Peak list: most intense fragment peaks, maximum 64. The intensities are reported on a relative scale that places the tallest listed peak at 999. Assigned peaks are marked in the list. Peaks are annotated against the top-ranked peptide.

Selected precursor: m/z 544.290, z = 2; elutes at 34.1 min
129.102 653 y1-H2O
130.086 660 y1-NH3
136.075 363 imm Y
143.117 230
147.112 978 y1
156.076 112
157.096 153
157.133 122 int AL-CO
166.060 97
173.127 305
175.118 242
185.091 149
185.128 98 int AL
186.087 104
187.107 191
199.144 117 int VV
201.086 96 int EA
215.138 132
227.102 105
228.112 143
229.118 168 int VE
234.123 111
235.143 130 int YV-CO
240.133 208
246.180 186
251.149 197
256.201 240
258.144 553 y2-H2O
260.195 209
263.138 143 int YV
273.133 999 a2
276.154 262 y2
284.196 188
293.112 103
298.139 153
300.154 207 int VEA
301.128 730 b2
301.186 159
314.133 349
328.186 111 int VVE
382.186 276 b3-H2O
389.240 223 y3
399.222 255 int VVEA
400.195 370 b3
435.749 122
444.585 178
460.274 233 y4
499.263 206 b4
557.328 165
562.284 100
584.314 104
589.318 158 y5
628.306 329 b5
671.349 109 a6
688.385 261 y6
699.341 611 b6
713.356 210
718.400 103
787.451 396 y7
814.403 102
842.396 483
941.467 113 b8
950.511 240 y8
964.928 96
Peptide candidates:
  HYVVEALEK - firm
Intensity explained: 64% | Cleavages seen: 8 of 8 | Species: Homo sapiens

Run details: The sample comes from Homo sapiens. Recorded for this sample: clinical group: histologically normal; time: adult; material: heart; extract: basic reversed-phase peptide fractionation; method: basic reversed-phase fractionation, LTQ Orbitrap Elite; fraction: 19. Fragmentation method: HCD.